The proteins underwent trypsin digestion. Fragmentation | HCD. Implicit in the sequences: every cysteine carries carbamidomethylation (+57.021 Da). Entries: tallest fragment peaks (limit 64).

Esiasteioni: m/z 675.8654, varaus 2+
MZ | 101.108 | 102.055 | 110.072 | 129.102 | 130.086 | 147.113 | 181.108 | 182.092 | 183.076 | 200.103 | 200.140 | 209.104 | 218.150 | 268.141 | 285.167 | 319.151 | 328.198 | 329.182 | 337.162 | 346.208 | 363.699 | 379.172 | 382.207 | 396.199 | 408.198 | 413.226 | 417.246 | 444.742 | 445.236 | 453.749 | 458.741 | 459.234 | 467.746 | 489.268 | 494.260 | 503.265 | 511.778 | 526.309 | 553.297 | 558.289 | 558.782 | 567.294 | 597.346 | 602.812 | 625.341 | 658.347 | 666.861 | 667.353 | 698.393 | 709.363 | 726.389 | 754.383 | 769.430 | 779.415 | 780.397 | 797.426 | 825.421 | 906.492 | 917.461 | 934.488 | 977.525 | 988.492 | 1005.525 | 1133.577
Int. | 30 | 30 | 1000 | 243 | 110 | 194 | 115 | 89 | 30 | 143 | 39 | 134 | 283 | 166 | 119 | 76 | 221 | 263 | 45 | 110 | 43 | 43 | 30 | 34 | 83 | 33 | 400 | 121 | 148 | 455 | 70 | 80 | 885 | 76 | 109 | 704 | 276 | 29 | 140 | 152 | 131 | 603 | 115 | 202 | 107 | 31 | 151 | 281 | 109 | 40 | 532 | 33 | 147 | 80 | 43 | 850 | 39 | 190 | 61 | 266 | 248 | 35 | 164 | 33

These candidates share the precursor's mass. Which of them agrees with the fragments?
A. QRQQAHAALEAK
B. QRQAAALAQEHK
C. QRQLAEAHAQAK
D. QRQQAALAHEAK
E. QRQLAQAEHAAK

It is C, QRQLAEAHAQAK.

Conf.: 0.99
What each peak is: y1 147.113 | y2 218.150 | y3 346.208 | y4 417.246 | y6 625.341 | y7 754.383 | y8 825.421 | b2 285.167 | b3 413.226 | b4 526.309 | b5 597.346 | b6 726.389 | b6++ 363.699 | b7 797.426 | b8 934.488 | b8++ 467.746 | b9 1005.525 | b9++ 503.265 | b10 1133.577 | b10++ 567.294 | b11++ 602.812 | y1-H2O 129.102 | y1-NH3 130.086 | y2-H2O 200.140 | y3-H2O 328.198 | y3-NH3 329.182 | b2-NH3 268.141 | b3-NH3 396.199 | b6-NH3 709.363 | b7-H2O 779.415 | b7-NH3 780.397 | b8-NH3 917.461 | b8-H2O++ 458.741 | b8-NH3++ 459.234 | b9-NH3 988.492 | b9-H2O++ 494.260 | b10-H2O++ 558.289 | b10-NH3++ 558.782 | a6 698.393 | a7 769.430 | a8 906.492 | a9 977.525 | p-H2O++ 666.861 | p-NH3++ 667.353 | int AH-CO 181.108 | int AQ 200.103 | int AH 209.104 | int HAQ 337.162 | int AHAQ 408.198 | imm K 101.108 | imm E 102.055 | imm H 110.072